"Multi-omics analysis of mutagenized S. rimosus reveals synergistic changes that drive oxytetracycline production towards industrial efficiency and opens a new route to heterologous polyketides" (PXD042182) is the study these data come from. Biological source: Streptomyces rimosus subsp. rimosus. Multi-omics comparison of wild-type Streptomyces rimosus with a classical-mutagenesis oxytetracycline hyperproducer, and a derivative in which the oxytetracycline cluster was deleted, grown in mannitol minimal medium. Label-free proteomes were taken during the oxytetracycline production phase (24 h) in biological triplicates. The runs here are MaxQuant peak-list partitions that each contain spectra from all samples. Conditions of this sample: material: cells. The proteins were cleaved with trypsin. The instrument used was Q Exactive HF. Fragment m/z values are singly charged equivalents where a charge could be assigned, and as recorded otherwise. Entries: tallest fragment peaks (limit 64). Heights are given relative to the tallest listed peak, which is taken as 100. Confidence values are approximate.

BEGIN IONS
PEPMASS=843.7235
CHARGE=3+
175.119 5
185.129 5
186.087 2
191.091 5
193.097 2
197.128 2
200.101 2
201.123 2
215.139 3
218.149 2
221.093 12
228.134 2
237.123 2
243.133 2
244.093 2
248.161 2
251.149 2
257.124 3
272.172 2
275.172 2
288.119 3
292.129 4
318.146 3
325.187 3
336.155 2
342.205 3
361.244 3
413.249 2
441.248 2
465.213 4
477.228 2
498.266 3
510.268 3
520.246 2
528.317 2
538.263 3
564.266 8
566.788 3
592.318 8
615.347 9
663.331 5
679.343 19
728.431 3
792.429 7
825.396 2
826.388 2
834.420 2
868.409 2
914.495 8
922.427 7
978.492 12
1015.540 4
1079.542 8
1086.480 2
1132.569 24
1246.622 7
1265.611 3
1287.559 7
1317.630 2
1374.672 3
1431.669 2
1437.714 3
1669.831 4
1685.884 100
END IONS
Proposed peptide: YGAQDISAHESGAYTGEISGGM(+15.99)LAK - 90%
Molecular formula: C107H165N29O40S | Theoretical neutral mass: 2528.1489 Da | Explained intensity: 32% | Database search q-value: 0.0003 | From protein: Triosephosphate isomerase (tpiA2, A0ABY3ZA78) | Measured neutral mass: 2528.149 Da
Assigned peaks:
679.34  y7
978.49  y10
221.09  b2
615.35  y7-CH4SO
1079.54  y11
914.50  y10-CH4SO
592.32  y6
792.43  y8
1287.56  b13
1015.54  y11-CH4SO
292.13  b3
257.12  int(GAQ)
728.43  y8-CH4SO
318.15  int(GM(+15.99)L)
288.12  int(TGE)
336.16  int(AYT)
201.12  y2-NH3
218.15  y2
193.10  a2
528.32  y6-CH4SO